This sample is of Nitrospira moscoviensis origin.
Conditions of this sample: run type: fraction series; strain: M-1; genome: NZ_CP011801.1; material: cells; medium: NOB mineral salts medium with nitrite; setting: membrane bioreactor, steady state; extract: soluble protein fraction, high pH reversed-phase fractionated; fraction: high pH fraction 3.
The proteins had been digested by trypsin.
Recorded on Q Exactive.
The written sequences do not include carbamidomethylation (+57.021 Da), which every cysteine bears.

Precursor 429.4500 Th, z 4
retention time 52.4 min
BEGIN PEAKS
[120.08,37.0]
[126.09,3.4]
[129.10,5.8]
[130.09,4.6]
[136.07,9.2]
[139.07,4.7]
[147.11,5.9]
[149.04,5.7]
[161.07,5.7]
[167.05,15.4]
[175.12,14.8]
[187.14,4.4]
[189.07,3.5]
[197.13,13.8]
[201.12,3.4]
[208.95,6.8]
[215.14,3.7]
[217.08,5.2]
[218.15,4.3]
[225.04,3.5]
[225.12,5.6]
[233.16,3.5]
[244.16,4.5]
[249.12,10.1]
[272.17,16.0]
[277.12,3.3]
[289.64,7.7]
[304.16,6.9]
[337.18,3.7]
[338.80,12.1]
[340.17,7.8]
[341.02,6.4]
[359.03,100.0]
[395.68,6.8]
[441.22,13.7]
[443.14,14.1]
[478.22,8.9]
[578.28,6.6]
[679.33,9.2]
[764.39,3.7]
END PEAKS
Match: ELGMDTLFETHHER, probable, 90%
Molecular formula: C73H111N21O25S
Theoretical neutral mass: 1713.7781 Da
Share of listed intensity explained: 31%
Bond coverage: 6 of 13
Taxon: Nitrospira moscoviensis
Precursor neutral mass: 1713.771 Da
Identified fragments: [(120.08, "Imm-F"), (175.12, "y1"), (215.14, "a2"), (225.12, "b2-H2O"), (289.64, "y4^2"), (304.16, "y2"), (340.17, "y5^2"), (395.68, "y6-H2O^2"), (441.22, "y3"), (478.22, "y7^2"), (578.28, "y4"), (679.33, "y5")]